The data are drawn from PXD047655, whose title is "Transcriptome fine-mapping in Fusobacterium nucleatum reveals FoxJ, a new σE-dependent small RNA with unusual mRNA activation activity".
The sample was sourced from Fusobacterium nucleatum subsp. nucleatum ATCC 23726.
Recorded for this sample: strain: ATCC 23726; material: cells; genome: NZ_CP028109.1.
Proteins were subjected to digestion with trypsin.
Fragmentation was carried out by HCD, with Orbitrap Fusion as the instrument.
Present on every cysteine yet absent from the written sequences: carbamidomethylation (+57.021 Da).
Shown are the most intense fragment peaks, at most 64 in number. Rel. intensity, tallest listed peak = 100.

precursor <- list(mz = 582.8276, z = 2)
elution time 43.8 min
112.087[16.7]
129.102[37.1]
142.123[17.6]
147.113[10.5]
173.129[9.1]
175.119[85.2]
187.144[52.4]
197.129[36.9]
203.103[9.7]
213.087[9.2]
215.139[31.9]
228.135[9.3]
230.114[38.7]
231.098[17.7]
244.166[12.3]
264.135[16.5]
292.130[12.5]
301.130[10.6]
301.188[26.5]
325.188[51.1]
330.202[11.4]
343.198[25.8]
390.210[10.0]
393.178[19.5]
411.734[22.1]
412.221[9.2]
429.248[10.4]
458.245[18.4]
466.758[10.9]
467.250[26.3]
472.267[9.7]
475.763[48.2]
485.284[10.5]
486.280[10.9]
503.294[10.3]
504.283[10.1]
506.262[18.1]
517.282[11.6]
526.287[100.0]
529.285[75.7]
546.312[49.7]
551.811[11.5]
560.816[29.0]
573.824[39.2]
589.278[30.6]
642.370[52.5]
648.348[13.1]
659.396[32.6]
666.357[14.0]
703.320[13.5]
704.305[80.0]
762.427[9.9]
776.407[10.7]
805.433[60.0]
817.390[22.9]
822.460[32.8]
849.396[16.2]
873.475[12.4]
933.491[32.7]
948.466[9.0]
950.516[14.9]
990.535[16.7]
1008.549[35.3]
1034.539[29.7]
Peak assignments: {"112.087": "Imm-R-NH3", "175.119": "y1", "187.144": "a2", "197.129": "b2-H2O", "215.139": "b2", "230.114": "internal TQ", "264.135": "internal QY-CO", "292.130": "internal QY", "325.188": "b3-H2O", "330.202": "y6++", "343.198": "b3", "393.178": "internal TQY", "411.734": "y7++", "466.758": "y8-H2O++", "467.250": "y8-NH3++", "472.267": "y4-NH3", "475.763": "y8++", "506.262": "b4", "517.282": "y9-H2O++", "526.287": "y9++", "529.285": "y5-NH3", "546.312": "y5", "573.824": "precursor-H2O++", "642.370": "y6-NH3", "659.396": "y6", "805.433": "y7-NH3", "822.460": "y7", "933.491": "y8-NH3", "950.516": "y8", "990.535": "b9", "1034.539": "y9-NH3"}
Peptide call: ITQYLGTGRR - 0.99
Chemical formula: C50H85N17O15
Monoisotopic mass: 1163.6411 Da
Precursor error: -0.4 ppm
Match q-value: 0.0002
Protein match: Small ribosomal subunit protein uS9 (rpsI, Q8RGG8)
Position in protein: 5-14
Protein's organism: Fusobacterium nucleatum
Order not fixed by the main ion series: G6-R9